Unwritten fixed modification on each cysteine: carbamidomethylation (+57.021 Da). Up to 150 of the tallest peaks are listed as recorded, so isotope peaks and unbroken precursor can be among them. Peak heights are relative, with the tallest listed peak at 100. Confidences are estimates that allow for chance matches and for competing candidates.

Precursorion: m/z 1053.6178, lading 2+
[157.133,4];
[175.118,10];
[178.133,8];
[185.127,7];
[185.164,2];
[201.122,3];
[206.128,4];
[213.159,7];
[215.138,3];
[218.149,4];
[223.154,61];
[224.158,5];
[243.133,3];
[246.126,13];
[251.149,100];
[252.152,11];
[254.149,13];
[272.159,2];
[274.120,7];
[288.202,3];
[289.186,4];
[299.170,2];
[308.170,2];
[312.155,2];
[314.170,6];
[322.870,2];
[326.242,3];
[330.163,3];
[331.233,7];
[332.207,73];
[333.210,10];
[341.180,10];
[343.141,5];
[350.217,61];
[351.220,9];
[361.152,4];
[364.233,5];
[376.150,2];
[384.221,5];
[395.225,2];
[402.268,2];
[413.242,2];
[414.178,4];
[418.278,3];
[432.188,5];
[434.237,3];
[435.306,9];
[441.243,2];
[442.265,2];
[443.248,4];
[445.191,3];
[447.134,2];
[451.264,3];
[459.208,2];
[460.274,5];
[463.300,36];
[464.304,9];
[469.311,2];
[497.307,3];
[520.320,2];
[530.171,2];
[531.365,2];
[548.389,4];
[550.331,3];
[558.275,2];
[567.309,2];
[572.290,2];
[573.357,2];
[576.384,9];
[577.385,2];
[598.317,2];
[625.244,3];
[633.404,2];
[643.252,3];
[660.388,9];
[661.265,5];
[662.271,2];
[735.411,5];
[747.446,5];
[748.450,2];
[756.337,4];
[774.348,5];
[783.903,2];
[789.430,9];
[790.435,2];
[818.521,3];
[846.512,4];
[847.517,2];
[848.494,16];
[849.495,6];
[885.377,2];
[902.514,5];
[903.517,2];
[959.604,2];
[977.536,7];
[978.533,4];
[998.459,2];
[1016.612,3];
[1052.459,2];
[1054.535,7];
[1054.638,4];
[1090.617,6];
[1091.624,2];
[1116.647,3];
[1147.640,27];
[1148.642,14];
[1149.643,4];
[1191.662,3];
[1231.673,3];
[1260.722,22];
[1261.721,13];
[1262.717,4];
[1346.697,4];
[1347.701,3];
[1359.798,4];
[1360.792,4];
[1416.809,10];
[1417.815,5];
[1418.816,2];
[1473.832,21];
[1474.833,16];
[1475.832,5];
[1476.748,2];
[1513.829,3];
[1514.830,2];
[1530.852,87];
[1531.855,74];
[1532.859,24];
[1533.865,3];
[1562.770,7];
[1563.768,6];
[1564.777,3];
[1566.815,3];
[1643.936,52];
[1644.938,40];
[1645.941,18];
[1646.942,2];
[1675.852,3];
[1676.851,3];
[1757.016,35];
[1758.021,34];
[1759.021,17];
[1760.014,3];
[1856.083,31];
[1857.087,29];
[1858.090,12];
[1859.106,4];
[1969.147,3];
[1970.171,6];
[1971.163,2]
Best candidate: HLVIIGGGVIGIELGQVYLR, probability 0.99
Formula: C98H164N26O25
Precursor mass error: -7.1 ppm
Cleavages seen: 17 of 19
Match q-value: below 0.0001
Species: Flavobacterium johnsoniae
Ion assignments: 251.149 = b2; 1530.852 = y15; 1531.855 = y15 iso1; 332.207 = b3-H2O; 350.217 = b3; 223.154 = a2; 1643.936 = y16; 1644.938 = y16 iso1; 463.300 = b4; 1757.016 = y17; 1758.021 = y17 iso1; 1856.083 = y18; 1857.087 = y18 iso1; 1147.640 = y10; 1532.859 = y15 iso2; 1260.722 = y11; 1473.832 = y14; 1645.941 = y16 iso2; 1759.021 = y17 iso2; 848.494 = y7; 1474.833 = y14 iso1; 1148.642 = y10 iso1; 1261.721 = y11 iso1; 1858.090 = y18 iso2; 252.152 = b2 iso1; 1416.809 = y13; 333.210 = b3-H2O iso1; 175.118 = y1; 464.304 = b4 iso1; 351.220 = b3 iso1; 435.306 = a4; 576.384 = b5; 977.536 = y8; 213.159 = int. LV; 849.495 = y7 iso1; 1090.617 = y9; 747.446 = b8; 224.158 = a2 iso1; 735.411 = y6; 1417.815 = y13 iso1; 1475.832 = y14 iso2; 846.512 = b9; 1359.798 = y12; 1149.643 = y10 iso2; 978.533 = y8 iso1; 548.389 = a5; 1262.717 = y11 iso2; 1859.106 = y18 iso3; 1360.792 = y12 iso1; 550.331 = y4; 451.264 = y3; 215.138 = int. IE-CO; 1016.612 = b11; 326.242 = int. LVI; 243.133 = int. IE; 288.202 = y2; 1533.865 = y15 iso3; 818.521 = a9; 1513.829 = y15-NH3; 1760.014 = y17 iso3; 434.237 = y3-NH3; 959.604 = b10; 847.517 = b9 iso1; 1091.624 = y9 iso1; 185.164 = int. LV-CO; 1514.830 = y15-NH3 iso1; 633.404 = b6; 1418.816 = y13 iso2; 577.385 = b5 iso1; 1646.942 = y16 iso3; 299.170 = int. LGQ; 748.450 = b8 iso1
Looks chimeric with: ASICISEDDTLIESLEIAK (2+), giving 218.149 = y2; 272.159 = b3; 331.233 = y3; 432.188 = b4; 460.274 = y4; 573.357 = y5; 660.388 = y6; 789.430 = y7; 902.514 = y8; 1116.647 = y10; 1231.673 = y11; 1346.697 = y12; 1562.770 = y14; 1675.852 = y15

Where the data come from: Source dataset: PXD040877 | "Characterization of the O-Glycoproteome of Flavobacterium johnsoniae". The material is from Flavobacterium johnsoniae UW101. Sample details: strain: UW101; material: soluble fraction; extract: SDS-PAGE gel bands, trypsin digest. The sample was digested using trypsin. Instrument: Orbitrap Fusion Lumos.